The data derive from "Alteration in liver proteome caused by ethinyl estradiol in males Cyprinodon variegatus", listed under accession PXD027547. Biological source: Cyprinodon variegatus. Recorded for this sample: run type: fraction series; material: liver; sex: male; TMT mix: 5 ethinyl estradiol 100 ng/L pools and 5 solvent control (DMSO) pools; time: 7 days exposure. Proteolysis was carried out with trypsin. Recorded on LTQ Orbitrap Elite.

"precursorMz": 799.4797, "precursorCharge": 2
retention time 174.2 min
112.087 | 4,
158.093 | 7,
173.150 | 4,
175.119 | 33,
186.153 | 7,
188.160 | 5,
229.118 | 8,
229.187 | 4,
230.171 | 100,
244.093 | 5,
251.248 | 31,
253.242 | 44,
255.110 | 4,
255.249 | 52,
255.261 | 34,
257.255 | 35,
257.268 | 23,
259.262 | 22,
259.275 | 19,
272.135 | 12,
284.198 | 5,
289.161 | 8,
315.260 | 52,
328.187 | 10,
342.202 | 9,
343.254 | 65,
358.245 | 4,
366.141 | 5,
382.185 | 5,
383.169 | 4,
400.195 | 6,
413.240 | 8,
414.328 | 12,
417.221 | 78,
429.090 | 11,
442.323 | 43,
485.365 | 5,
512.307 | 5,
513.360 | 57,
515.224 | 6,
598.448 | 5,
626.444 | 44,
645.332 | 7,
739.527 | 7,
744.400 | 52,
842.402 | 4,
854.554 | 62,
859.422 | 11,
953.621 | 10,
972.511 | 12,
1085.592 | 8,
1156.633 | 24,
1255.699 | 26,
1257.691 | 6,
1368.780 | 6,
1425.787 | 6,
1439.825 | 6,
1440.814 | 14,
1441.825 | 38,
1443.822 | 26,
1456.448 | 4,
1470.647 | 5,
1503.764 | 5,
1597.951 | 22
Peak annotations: y(1) 175.119, y(2) 289.161, y(3) 417.221, y(5) 645.332, y(6) 744.400, y(7) 859.422, y(8) 972.511, y(9) 1085.592, y(10) 1156.633, y(11) 1255.699, b(1) 343.254, b(2) 442.323, b(3) 513.360, b(4) 626.444, b(5) 739.527, b(6) 854.554, b(7) 953.621, y(1)-NH3 158.093, y(2)-NH3 272.135, y(3)-NH3 400.195, y(4)-NH3 515.224, y(7)-NH3 842.402, a(1) 315.260, a(2) 414.328, a(3) 485.365, a(4) 598.448, parent 1597.951, ID internal 229.118, DQ internal 244.093, VAI internal 284.198, IDV internal 328.187, IID internal 342.202, AIID internal 413.240, Imm-R-NH3 112.087, tag ion 230.171
Assignment: [+229.1629]-LVAIIDVIDQNR - 0.99
Mods: a TMT 6/10/11-plex tag on the N-terminus | Calculated mass: 1596.9402 Da | Mass error: +2.9 ppm | Cleavages seen: 10 of 11 | Observed mass: 1596.945 Da